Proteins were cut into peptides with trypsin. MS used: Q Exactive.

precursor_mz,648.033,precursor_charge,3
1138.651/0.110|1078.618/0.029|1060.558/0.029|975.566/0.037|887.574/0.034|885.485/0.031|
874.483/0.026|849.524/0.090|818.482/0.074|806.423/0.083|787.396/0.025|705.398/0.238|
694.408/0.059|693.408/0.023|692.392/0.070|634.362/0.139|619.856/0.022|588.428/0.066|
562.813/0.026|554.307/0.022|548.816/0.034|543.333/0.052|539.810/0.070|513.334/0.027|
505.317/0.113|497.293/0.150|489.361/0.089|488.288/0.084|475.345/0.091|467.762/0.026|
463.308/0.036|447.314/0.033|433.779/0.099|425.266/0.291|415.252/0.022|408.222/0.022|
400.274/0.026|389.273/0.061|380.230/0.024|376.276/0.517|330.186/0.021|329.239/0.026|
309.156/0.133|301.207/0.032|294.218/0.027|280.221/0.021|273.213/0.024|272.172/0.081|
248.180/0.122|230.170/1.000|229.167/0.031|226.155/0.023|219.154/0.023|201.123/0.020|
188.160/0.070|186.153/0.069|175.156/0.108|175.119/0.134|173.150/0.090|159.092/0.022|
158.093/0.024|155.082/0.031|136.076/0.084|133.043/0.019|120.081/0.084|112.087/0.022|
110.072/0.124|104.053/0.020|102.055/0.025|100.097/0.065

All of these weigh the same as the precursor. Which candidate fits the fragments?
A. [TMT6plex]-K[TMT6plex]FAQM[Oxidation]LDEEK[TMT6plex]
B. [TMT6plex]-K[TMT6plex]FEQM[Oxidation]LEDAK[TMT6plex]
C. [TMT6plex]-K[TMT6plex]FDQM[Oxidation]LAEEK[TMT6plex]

Choice C ([TMT6plex]-K[TMT6plex]FDQM[Oxidation]LAEEK[TMT6plex]). Match counts for b and y ions: 4 for A, 4 for B and 9 for C.

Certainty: 99%
Marked peaks: y_1+ = 376.276; y_2+ = 505.317; y_3+ = 634.362; y_4+ = 705.398; y_5+ = 818.482; b_1++ = 294.218; b_3+ = 849.524; b_3++ = 425.266; b_5++ = 562.813; y_2-NH3+ = 488.288; immonium E = 102.055; immonium M = 104.053; immonium F = 120.081; tag ion = 230.170